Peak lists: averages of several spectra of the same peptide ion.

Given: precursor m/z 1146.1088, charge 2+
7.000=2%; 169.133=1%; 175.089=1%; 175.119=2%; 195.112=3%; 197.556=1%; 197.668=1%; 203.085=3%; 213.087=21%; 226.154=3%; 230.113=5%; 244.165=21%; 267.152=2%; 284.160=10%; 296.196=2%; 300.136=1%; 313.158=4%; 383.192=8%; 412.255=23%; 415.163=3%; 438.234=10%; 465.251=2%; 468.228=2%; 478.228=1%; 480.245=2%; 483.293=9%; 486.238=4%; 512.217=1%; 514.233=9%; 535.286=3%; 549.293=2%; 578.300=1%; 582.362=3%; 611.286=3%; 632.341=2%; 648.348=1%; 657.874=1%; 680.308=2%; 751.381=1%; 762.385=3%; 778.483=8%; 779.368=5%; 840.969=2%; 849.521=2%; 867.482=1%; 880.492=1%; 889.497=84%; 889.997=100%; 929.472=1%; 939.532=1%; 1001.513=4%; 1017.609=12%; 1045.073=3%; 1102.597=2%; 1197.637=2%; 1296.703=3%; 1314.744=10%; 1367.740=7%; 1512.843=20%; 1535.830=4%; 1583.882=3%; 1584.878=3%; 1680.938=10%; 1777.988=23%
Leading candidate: AMPDVPPAPTPAEPAAPVVAPAPK (99%)
Modified residues: none
Molecular formula: C105H167N25O30S
Share of listed intensity explained: 81%
From protein: Ribonuclease E (rne, P21513)
Position in protein: 533-556
Protein's organism: Escherichia coli
Order not fixed by the main ion series: A1-M2, P9-T10, P11-E13, P14-A15, P17-V18, P21-A22, P23-K24
Fragment ions:
7.000=2% (?); 169.133=1% (?); 175.089=1% (a2); 175.119=2% (?); 195.112=3% (internal PP); 197.556=1% (?); 197.668=1% (?); 203.085=3% (b2); 213.087=21% (internal PD); 226.154=3% (y2-H2O); 230.113=5% (?); 244.165=21% (y2); 267.152=2% (?); 284.160=10% (?); 296.196=2% (internal PVV); 300.136=1% (b3); 313.158=4% (?); 383.192=8% (?); 412.255=23% (y4); 415.163=3% (b4); 438.234=10% (?); 465.251=2% (?); 468.228=2% (?); 478.228=1% (?); 480.245=2% (?); 483.293=9% (y5); 486.238=4% (a5); 512.217=1% (?); 514.233=9% (b5); 535.286=3% (internal PAPTPA); 549.293=2% (?); 578.300=1% (?); 582.362=3% (y6); 611.286=3% (b6); 632.341=2% (?); 648.348=1% (?); 657.874=1% (y14 2+); 680.308=2% (?); 751.381=1% (a8); 762.385=3% (?); 778.483=8% (y8); 779.368=5% (b8); 840.969=2% (y18 2+); 849.521=2% (y9); 867.482=1% (?); 880.492=1% (y19-H2O 2+); 889.497=84% (y19 2+); 889.997=100% (y19 2+ 13C); 929.472=1% (?); 939.532=1% (?); 1001.513=4% (?); 1017.609=12% (y11); 1045.073=3% (y22 2+); 1102.597=2% (?); 1197.637=2% (?); 1296.703=3% (?); 1314.744=10% (y14); 1367.740=7% (?); 1512.843=20% (y16); 1535.830=4% (?); 1583.882=3% (y17); 1584.878=3% (y17 13C); 1680.938=10% (y18); 1777.988=23% (y19)

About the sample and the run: The specimen is from Escherichia coli. Fragmentation was done with HCD.